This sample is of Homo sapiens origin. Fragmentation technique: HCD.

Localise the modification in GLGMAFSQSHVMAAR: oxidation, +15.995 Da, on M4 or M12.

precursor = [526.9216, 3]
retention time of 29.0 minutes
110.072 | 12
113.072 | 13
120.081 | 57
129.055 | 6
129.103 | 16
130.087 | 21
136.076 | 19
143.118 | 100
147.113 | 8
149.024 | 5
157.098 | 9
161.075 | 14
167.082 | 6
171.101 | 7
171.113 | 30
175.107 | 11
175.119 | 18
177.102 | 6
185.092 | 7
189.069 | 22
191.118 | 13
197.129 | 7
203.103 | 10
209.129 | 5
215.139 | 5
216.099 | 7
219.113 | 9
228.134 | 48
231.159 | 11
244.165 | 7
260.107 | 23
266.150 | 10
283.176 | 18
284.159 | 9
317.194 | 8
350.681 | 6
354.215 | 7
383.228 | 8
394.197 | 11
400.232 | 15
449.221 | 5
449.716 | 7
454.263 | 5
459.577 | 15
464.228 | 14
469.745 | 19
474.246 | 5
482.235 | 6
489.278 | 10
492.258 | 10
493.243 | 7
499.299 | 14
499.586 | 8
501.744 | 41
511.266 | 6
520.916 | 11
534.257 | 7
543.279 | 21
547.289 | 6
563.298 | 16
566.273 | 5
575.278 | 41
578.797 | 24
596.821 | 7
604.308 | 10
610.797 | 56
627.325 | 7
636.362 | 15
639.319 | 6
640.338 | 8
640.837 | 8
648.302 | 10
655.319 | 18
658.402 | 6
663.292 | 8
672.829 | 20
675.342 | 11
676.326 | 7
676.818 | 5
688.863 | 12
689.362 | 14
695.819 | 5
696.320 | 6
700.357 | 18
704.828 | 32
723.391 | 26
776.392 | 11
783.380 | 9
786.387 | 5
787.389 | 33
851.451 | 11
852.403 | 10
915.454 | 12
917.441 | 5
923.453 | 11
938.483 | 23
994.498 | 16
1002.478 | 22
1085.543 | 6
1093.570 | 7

The modification sits at M12, so the peptide is GLGMAFSQSHVM[Oxidation]AAR. Compatible with y9++ at 501.744, y10++ at 575.278 and y11++ at 610.797: M12. Not compatible: M4.

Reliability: almost certain
Ions assigned:
| m/z | ion |
|---|---|
| 110.072 | imm H |
| 120.081 | imm F |
| 143.118 | a2 |
| 161.075 | GM-CO internal |
| 171.113 | b2 |
| 175.119 | y1 |
| 189.069 | GM internal |
| 191.118 | AF-CO internal |
| 216.099 | SQ internal |
| 219.113 | AF internal |
| 228.134 | b3 |
| 260.107 | GMA internal |
| 317.194 | y3 |
| 350.681 | y6++ |
| 394.197 | y7++ |
| 400.232 | y4-CH4SO |
| 449.221 | y8-H2O++ |
| 449.716 | y8-NH3++ |
| 464.228 | y4 |
| 469.745 | y9-CH4SO++ |
| 499.299 | y5-CH4SO |
| 501.744 | y9++ |
| 520.916 | precursor-H2O+++ |
| 543.279 | y10-CH4SO++ |
| 563.298 | y5 |
| 566.273 | y10-H2O++ |
| 575.278 | y10++ |
| 578.797 | y11-CH4SO++ |
| 610.797 | y11++ |
| 636.362 | y6-CH4SO |
| 672.829 | y13-CH4SO++ |
| 695.819 | y13-H2O++ |
| 696.320 | y13-NH3++ |
| 700.357 | y6 |
| 704.828 | y13++ |
| 723.391 | y7-CH4SO |
| 787.389 | y7 |
| 851.451 | y8-CH4SO |
| 915.454 | y8 |
| 938.483 | y9-CH4SO |
| 1002.478 | y9 |
| 1085.543 | y10-CH4SO |